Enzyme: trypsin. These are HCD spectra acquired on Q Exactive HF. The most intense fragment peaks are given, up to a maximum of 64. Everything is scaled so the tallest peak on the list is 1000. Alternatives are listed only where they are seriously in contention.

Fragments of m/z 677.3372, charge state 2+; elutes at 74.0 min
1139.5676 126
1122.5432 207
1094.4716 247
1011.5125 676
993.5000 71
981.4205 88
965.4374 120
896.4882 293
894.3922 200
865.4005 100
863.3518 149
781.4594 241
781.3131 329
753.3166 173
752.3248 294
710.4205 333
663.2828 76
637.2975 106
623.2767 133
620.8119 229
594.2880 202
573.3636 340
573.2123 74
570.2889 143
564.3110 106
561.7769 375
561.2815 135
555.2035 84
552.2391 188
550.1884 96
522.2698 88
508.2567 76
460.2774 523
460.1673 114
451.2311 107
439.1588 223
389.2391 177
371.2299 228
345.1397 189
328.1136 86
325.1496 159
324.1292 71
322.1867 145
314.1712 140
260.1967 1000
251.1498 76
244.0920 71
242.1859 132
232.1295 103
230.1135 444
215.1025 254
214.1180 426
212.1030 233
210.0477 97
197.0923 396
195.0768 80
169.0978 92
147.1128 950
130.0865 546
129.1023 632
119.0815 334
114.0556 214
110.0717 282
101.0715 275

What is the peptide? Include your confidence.
- [Acetyl]-ATQDDAHLAELK [99%]

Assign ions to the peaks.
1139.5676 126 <y10>
1122.5432 207 <y10-NH3>
1094.4716 247 <b10>
1011.5125 676 <y9>
993.5000 71 <y9-H2O>
981.4205 88 <?>
965.4374 120 <b9>
896.4882 293 <y8>
894.3922 200 <b8>
865.4005 100 <?>
863.3518 149 <?>
781.4594 241 <y7>
781.3131 329 <b7>
753.3166 173 <a7>
752.3248 294 <?>
710.4205 333 <y6>
663.2828 76 <?>
637.2975 106 <?>
623.2767 133 <?>
620.8119 229 <y11++>
594.2880 202 <?>
573.3636 340 <y5>
573.2123 74 <b5>
570.2889 143 <y10++>
564.3110 106 <?>
561.7769 375 <y10-NH3++>
561.2815 135 <y10-H2O++>
555.2035 84 <b5-H2O>
552.2391 188 <?>
550.1884 96 <?>
522.2698 88 <?>
508.2567 76 <?>
460.2774 523 <y4>
460.1673 114 <int TQDD>
451.2311 107 <int HLAE>
439.1588 223 <int DDAH>
389.2391 177 <y3>
371.2299 228 <y3-H2O>
345.1397 189 <int TQD>
328.1136 86 <?>
325.1496 159 <b3-H2O>
324.1292 71 <int DAH>
322.1867 145 <int AHL>
314.1712 140 <int LAE>
260.1967 1000 <y2>
251.1498 76 <int HL>
244.0920 71 <int QD>
242.1859 132 <y2-H2O>
232.1295 103 <?>
230.1135 444 <int TQ>
215.1025 254 <b2>
214.1180 426 <?>
212.1030 233 <int TQ-H2O>
210.0477 97 <?>
197.0923 396 <b2-H2O>
195.0768 80 <?>
169.0978 92 <?>
147.1128 950 <y1>
130.0865 546 <y1-NH3>
129.1023 632 <y1-H2O>
119.0815 334 <?>
114.0556 214 <b1>
110.0717 282 <Imm-H>
101.0715 275 <Imm-Q>

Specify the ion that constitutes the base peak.
Ion: y2. m/z: 260.1967. Corresponds to the last 2 residues (LK), charge 1+.

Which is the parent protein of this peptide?
Small ribosomal subunit protein uS19 (rps-15, Q9XVP0, Caenorhabditis elegans), residues 2 to 13.